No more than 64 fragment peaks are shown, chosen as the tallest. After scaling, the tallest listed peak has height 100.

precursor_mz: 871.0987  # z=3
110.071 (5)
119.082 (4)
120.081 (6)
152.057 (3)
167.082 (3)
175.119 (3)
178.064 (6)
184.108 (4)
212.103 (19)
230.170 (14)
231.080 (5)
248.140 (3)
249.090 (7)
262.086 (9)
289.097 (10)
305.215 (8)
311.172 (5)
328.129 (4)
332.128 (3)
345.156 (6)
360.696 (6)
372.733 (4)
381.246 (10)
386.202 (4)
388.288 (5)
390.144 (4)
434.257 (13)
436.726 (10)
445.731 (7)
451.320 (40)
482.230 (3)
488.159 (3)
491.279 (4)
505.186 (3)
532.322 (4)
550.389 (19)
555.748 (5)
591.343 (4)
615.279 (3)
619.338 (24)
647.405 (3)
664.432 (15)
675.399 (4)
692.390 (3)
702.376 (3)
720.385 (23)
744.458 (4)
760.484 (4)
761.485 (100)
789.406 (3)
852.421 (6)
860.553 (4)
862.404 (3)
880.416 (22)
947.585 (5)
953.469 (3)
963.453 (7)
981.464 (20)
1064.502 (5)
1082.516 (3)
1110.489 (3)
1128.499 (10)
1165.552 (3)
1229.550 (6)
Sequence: (+304.21)-EGQTC(+57.02)TM(+15.99)TC(+57.02)QFSVPNVK(+304.21)
Estimated confidence: secure
Other candidates: -
Modified residues: a TMTpro tag on the N-terminus, carbamidomethylation on C5, oxidation on M7, carbamidomethylation on C9 and a TMTpro tag on K17 | Calculated mass: 2610.2737 Da | Error: +0.2 ppm | Intensity explained: 79% | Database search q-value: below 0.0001 | Protein: Titin (TTN, Q8WZ42) | Measured neutral mass: 2610.274 Da
Fragment matches: imm F = 120.081, PN-CO internal = 184.108, PN internal = 212.103, TM(+15.99)-H2O internal = 231.080, TM(+15.99) internal = 249.090, TC(+57.02) internal = 262.086, C(+57.02)Q internal = 289.097, intact tag = 305.215, VPN internal = 311.172, y(4)-NH3(2+) = 372.733, y(4)(2+) = 381.246, QTC(+57.02) internal = 390.144, b(1) = 434.257, y(1) = 451.320, b(2) = 491.279, y(2) = 550.389, a(3) = 591.343, b(3) = 619.338, y(3)-NH3 = 647.405, y(3) = 664.432, a(4) = 692.390, b(4)-H2O = 702.376, b(4) = 720.385, y(4)-NH3 = 744.458, y(4) = 761.485, a(5) = 852.421, y(5) = 860.553, b(5)-H2O = 862.404, b(5) = 880.416, y(6) = 947.585, a(6) = 953.469, b(6)-H2O = 963.453, b(6) = 981.464, b(7)-CH4SO = 1064.502, b(7)-H2O = 1110.489, b(7) = 1128.499, b(8)-CH4SO = 1165.552, b(8) = 1229.550

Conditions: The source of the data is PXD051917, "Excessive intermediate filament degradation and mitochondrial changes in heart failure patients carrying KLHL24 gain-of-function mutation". Sample origin: Homo sapiens. The enzyme used for digestion was trypsin. Instrument = Orbitrap Exploris 480; fragmentation = HCD.